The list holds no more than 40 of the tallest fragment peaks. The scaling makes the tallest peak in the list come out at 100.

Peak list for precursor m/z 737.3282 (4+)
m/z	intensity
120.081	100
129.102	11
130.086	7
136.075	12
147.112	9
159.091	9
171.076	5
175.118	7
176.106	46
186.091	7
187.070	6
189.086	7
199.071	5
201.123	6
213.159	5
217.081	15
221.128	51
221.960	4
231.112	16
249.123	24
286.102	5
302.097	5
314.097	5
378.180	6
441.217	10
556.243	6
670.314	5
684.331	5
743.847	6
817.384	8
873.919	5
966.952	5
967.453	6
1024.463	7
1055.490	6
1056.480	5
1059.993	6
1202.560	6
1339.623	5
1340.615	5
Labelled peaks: immonium F 120.081, y1-H2O 129.102, y1-NH3 130.086, immonium Y 136.075, y1 147.112, int(AD) 187.070, int(TD-CO) 189.086, int(TD-H2O) 199.071, int(TD) 217.081, a2 221.128, b2-H2O 231.112, b2 249.123, int(DAD) 302.097, b3-H2O 378.180, y3 441.217, y4 556.243, y10++ 670.314, y5 684.331, y11++ 743.847, y12++ 817.384, y13++ 873.919, y15++ 966.952, y15++ 13C 967.453, y16++ 1024.463, y8 1055.490, y17++ 1059.993, y9 1202.560, y10 1339.623
Candidate: FTFTDSEADADIFFHFSHFKDYMK
P(correct): 0.99
Modified residues: none
Error: -5.8 ppm
Intensity explained: 77%
Cleavages seen: 14 of 23
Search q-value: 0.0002
Protein: Tubulin--tyrosine ligase-like protein 12 (Ttll12, Q3UDE2)
Location: 318-341
Taxon: Mus musculus

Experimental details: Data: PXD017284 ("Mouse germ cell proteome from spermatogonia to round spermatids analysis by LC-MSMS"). The sample was obtained from Mus musculus. The sample: material: male germ cells; fraction: fraction 4. Digestion enzyme: trypsin. These are HCD spectra acquired on Q Exactive HF.